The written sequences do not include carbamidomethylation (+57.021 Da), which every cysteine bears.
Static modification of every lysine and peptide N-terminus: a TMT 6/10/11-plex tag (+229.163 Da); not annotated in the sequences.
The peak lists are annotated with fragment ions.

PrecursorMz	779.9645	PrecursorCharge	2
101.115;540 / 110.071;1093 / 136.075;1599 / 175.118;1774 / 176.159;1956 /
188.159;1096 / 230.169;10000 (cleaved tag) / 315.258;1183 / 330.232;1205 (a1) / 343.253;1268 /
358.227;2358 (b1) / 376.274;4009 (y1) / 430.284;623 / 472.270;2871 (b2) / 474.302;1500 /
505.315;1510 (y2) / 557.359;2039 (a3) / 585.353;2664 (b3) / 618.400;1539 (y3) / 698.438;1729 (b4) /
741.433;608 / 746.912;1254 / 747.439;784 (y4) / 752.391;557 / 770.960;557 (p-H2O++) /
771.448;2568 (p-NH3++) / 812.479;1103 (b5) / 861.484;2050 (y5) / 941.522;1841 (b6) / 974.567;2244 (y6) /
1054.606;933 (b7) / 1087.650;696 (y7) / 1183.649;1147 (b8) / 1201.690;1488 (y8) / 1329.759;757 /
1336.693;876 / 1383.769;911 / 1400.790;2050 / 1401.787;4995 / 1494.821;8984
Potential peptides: {"QNILNELEK": 0.99}
Modifications: only the fixed ones
Formula: C63[13C]8H121N15[15N]2O21
Calculated mass: 1557.9132 Da
Matched intensity: 57%
Cleavages seen: 8 of 8
Organism: Nematostella vectensis

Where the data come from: Sample: Nematostella vectensis. Experimental condition: material: decellularized mesoglea (extracellular matrix). The proteins had been digested by trypsin. Analysis was carried out on Q Exactive.